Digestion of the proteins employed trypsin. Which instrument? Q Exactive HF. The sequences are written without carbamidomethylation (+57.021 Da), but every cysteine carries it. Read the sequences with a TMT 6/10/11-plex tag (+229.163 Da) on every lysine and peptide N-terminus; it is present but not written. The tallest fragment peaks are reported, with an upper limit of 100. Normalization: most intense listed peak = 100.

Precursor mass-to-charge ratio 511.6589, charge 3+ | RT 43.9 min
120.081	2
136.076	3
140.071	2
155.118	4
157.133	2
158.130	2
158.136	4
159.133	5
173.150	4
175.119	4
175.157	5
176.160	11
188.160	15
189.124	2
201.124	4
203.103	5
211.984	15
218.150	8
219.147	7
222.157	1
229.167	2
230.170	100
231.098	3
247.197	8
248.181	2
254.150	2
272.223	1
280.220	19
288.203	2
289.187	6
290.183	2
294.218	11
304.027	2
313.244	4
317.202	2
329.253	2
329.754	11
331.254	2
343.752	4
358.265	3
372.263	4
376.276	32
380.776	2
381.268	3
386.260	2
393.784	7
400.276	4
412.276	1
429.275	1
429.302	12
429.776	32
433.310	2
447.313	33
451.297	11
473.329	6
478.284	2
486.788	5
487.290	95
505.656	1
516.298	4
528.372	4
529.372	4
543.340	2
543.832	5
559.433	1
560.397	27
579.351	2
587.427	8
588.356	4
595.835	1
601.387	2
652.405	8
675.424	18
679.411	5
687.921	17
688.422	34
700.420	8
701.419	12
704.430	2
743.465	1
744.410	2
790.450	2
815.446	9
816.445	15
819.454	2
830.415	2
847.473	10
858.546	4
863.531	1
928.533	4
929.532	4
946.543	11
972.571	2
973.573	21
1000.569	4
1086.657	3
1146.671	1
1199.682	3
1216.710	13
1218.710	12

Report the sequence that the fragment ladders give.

From precursor m/z 511.6589 and charge 3+, the neutral mass comes to 1531.955 Da.

y ions in order from the C-terminus, measured from water plus a proton (19.018):
y1 376.276: +357.258 = K(+229.16)
y2 447.313: +71.037 = A
y3 560.397: +113.084 = L/I
y4 675.424: +115.027 = D
y5 790.450: +115.026 = D
y6 847.473: +57.023 = G
y7 946.543: +99.070 = V
Subtract the last y ion from the whole peptide (MH+): 586.42 = K(+229.16) with the terminal +229.16

The b-ion series, read from the N-terminus, with a start of 1.007 (one proton):
b1 587.427: +586.420 = K(+229.16) with the terminal +229.16
b ion 858.546: +271.119 = perhaps D + R (order unknown)
b ion 973.573: +115.027 = D
b ion 1086.657: +113.084 = L/I
The whole peptide (MH+ - H2O) lies 428.29 above the last b ion, matching perhaps A + K(+229.16) (order unknown)

The matching sequence is KVGDDIAK, which has a calculated mass of 1531.954 Da. Note that the steps do not separate L from I.

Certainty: 99%
Peak annotations:
- cleaved tag, 230.17
- b5^2, 487.29
- y2, 447.31
- y1, 376.28
- b4^2, 429.78
- y3, 560.40
- b5, 973.57
- y4, 675.42
- y2-18, 429.30
- b1^2, 294.22
- y7, 946.54
- y6, 847.47
- b1, 587.43
- b6^2, 543.83
- b4, 858.55
- b3^2, 372.26
- y7-18 M+1, 929.53
- b2^2, 343.75
- y7-18, 928.53
- y1-18, 358.27
- b6, 1086.66
- b7^2, 579.35
- y5, 790.45
- b5-18^2, 478.28
- p-18^3, 505.66
- a1, 559.43